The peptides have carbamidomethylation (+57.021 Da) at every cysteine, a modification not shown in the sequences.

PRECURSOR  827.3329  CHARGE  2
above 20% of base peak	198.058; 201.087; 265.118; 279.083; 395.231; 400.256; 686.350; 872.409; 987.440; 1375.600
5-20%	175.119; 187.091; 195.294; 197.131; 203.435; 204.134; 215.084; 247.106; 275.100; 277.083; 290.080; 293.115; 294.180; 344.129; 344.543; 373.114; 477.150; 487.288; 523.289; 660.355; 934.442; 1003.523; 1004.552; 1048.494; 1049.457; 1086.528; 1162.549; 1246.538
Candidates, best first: {"M(+15.99)MECVDGEYQTFK": "50%", "MM(+15.99)ECVDGEYQTFK": "50%"}
The fragments leave the site open.
Protein's organism: Cupriavidus metallidurans
Matched peaks for the leading candidate:
m/z 215.084: b2-CH4SO
m/z 279.083: b2
m/z 294.180: y2
m/z 344.129: b3-CH4SO
m/z 395.231: y3
m/z 523.289: y4
m/z 686.350: y5
m/z 872.409: y7
m/z 987.440: y8
m/z 1086.528: y9
m/z 1246.538: y10
m/z 1375.600: y11

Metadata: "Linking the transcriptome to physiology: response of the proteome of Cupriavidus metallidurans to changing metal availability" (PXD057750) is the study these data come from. Sample organism: Cupriavidus metallidurans CH34. Sample conditions: medium: Tris-buffered mineral salt medium with sodium gluconate. Peptides were produced with trypsin as the protease. The fragmentation method was HCD, and the measurements were made on Orbitrap Exploris 480.